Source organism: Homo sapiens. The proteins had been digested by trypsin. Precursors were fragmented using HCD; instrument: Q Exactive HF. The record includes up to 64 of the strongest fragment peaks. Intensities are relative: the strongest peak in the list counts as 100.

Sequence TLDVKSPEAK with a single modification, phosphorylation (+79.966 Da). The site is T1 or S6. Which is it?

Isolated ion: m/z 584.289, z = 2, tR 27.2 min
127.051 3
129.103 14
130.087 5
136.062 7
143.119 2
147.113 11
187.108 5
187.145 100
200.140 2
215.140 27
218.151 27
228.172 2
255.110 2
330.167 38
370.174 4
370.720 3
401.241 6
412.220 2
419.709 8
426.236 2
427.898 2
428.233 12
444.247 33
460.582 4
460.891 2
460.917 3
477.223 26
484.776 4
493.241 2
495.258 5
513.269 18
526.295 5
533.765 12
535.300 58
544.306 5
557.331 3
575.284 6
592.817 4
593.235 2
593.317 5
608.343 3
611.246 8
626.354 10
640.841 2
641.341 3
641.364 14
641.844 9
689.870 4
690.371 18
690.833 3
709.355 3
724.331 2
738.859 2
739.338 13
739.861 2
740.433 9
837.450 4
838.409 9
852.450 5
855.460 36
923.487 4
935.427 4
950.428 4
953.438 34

Ion(s) b2 at 215.140, y8^2+ at 477.223 and y8 at 953.438: match for S6, no match for T1. The site of modification is S6; the peptide is TLDVKS[+79.9663]PEAK.

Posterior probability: 0.99
Peak labels: 129.103 y1-18, 130.087 y1-17, 147.113 y1, 187.145 a2, 200.140 y2-18, 215.140 b2, 218.151 y2, 228.172 internal VK, 330.167 b3, 370.174 y6^2+, 370.720 y7-98^2+, 419.709 y7^2+, 426.236 y4-18, 428.233 y8-98^2+, 444.247 y4, 477.223 y8^2+, 484.776 y9-98^2+, 513.269 y5-98, 533.765 y9^2+, 535.300 precursor-98^2+, 557.331 b5, 575.284 precursor-18^2+, 593.235 y5-18, 611.246 y5, 626.354 b6-98, 641.364 y6-98, 724.331 b6, 739.338 y6, 740.433 y7-98, 838.409 y7, 852.450 b8-98, 855.460 y8-98, 923.487 b9-98, 935.427 y8-18, 950.428 b8, 953.438 y8